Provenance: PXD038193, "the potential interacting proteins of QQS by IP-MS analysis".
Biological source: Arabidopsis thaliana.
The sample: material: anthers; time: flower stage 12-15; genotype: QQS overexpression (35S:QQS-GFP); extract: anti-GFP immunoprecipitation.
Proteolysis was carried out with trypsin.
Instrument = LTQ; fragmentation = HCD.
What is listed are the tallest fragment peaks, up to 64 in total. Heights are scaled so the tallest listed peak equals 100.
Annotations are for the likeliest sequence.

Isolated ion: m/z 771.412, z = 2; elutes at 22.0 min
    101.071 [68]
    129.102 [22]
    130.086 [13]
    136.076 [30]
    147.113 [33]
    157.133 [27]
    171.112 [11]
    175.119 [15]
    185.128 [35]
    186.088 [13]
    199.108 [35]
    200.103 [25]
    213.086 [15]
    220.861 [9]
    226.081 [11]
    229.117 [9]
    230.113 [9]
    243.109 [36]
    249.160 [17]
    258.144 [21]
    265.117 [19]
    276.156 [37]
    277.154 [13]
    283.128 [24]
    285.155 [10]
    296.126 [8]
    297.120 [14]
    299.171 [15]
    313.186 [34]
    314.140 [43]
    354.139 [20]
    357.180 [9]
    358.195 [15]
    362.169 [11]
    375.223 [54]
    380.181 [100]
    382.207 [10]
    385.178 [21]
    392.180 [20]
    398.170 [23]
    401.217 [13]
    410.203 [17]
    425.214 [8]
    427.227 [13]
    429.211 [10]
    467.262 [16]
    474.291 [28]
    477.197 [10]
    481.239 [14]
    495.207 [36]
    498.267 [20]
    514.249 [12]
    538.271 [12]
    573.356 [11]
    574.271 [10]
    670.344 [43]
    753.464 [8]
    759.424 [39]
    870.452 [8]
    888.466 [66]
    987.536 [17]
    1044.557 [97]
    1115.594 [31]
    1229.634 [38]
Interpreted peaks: 1044.557 y10, 101.071 Imm-Q, 888.466 y8, 375.223 y3, 670.344 y13-H2O^2, 759.424 y7, 1229.634 y12, 276.156 y2, 243.109 QN internal, 185.128 b2, 313.186 b3, 147.113 y1, 1115.594 y11, 474.291 y4, 157.133 a2, 200.103 AQ internal, 129.102 y1-H2O, 258.144 y2-H2O, 498.267 b5, 987.536 y9, 410.203 b4-NH3, 358.195 y3-NH3, 481.239 b5-NH3, 427.227 b4, 186.088 NA internal, 130.086 y1-NH3, 573.356 y5, 229.117 VE internal, 870.452 y8-H2O
Rank 1: IAQNAGVEGEVVVEK - 0.99
Mods: none | Molecular formula: C66H112N18O24 | Monoisotopic mass: 1540.8097 Da | Intensity explained: 58% | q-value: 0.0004 | Observed mass: 1540.809 Da | Peptide ends: one end was not made by the enzyme